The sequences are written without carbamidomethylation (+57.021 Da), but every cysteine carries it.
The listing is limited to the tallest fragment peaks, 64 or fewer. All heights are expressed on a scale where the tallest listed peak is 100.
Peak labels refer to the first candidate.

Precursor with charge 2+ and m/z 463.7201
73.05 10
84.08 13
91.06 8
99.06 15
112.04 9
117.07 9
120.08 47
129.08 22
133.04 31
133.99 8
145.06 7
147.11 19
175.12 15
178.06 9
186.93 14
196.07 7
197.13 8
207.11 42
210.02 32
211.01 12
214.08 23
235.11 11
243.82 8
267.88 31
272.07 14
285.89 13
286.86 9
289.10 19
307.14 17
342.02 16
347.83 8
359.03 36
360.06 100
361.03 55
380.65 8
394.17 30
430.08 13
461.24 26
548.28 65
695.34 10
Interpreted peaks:
y1 +R	175.12
y4 +TGQ	461.24
y5 +S	548.28
y6 +F	695.34
b2 +GS	145.06
b3-H2O	214.08
a2	117.07
imm F	120.08
What it could be:
- GSSFSTGQR, probability 0.99
Formula: C37H59N13O15
Calculated monoisotopic mass: 925.4254 Da
Matched intensity: 24%
Cleavages seen: 5 of 8
Protein: Putative ABC transporter ATP-binding protein exp8 (exp8, P35598)
Residues: 474-482
Taxon: Streptococcus pneumoniae
Observed mass: 925.426 Da
Residues whose order the peaks leave open: G1-S2, T6-Q8

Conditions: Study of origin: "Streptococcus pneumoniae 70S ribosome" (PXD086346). Sample source (organism): Streptococcus pneumoniae TIGR4. Experimental condition: strain: TIGR4; material: purified 70S ribosome; genotype: wild type; extract: in-gel trypsin digest, three gel slices. The peptides result from digestion with trypsin. Measurements were performed with Q Exactive HF as the instrument.